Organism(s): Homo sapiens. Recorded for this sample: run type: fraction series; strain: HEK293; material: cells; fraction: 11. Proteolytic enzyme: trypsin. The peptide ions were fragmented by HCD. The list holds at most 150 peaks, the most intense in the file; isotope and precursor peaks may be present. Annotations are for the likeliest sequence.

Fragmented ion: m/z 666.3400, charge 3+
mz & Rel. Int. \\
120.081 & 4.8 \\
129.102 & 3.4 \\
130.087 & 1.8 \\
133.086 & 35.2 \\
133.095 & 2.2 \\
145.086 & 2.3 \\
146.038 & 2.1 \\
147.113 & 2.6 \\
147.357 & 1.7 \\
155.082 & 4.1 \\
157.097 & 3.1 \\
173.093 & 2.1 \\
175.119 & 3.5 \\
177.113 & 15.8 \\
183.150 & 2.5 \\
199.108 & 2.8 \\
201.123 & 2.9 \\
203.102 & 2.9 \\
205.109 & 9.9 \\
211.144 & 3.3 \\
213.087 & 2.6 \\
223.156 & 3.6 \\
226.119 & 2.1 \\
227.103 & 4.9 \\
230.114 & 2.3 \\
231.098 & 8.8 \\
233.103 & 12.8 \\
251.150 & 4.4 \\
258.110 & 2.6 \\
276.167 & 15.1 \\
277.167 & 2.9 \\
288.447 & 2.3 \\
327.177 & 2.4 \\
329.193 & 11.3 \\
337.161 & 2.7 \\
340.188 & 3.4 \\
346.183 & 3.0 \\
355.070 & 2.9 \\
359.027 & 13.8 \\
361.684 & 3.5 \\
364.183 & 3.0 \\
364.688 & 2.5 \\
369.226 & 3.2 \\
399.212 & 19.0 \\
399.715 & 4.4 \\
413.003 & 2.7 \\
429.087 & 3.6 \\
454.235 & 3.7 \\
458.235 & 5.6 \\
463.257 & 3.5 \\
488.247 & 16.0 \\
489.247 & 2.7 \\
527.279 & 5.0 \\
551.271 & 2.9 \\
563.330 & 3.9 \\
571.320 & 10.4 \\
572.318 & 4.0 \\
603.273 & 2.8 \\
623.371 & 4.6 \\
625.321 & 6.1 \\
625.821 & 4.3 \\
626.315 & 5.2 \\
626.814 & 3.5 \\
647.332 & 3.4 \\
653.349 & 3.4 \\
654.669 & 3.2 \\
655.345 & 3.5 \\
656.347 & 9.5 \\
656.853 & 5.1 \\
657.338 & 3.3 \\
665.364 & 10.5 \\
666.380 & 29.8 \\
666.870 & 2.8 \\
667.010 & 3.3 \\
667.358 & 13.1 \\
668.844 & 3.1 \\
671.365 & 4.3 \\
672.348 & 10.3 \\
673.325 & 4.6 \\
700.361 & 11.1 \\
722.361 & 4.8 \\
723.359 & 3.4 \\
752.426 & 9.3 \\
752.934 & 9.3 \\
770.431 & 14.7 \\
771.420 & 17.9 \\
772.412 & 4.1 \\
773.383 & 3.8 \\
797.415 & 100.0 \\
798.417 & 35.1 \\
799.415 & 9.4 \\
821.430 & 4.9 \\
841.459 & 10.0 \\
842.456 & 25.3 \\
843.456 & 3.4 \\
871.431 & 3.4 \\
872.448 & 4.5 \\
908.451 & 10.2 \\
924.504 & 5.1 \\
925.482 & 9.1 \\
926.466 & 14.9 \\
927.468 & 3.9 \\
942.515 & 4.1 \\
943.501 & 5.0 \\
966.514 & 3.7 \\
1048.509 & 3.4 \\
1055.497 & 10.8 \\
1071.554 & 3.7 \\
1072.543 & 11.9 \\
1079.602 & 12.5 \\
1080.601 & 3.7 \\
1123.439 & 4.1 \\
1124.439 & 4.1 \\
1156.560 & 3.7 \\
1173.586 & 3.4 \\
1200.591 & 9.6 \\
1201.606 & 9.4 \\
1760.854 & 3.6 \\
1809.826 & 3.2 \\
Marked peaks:
y(1) +R 175.119
y(3) +GP 329.193
y(4) +E 458.235
y(5) +L 571.320
y(6) +E 700.361
y(7) +P 797.415
y(7)^2 399.212
y(8) +Q[+0.9840] 926.466
y(9) +E 1055.497
y(10) +T 1156.560
b(5) 671.365
b(6) +V 770.431
b(7) +A 841.459
b(8) +T 942.515
b(9) +E 1071.554
b(10) +Q[+0.9840] 1200.591
y(8)-H2O 908.451
b(5)-H2O 653.349
b(5)-H2O^2 327.177
b(6)-H2O 752.426
b(8)-H2O 924.504
b(8)-NH3 925.482
b(9)-H2O^2 527.279
GP internal 155.082
AT internal 173.093
Q[+0.9840]P-CO internal 199.108
LS internal 201.123
TE-CO internal 203.102
TE-H2O internal 213.087
Q[+0.9840]P internal 227.103
TE internal 231.098
PEL internal 340.188
y(7)^2 isotope 399.715
y(5) isotope 572.318
y(7) isotope 798.417
y(7) 2nd isotope 799.415
y(8) isotope 927.468
Best match: RWQLSVATEQ[+0.9840]PELEGPR
Confidence: high
PTMs: deamidation on Q10
Chemical formula: C87H137N25O29
Calculated mass: 1996.0014 Da
Precursor mass error: -1.6 ppm
Protein match: Nucleolar RNA helicase 2 (DDX21, Q9NR30)
Species: Homo sapiens
Measured neutral mass: 1995.998 Da
Residues the ladder does not order: R1-S5, G15-P16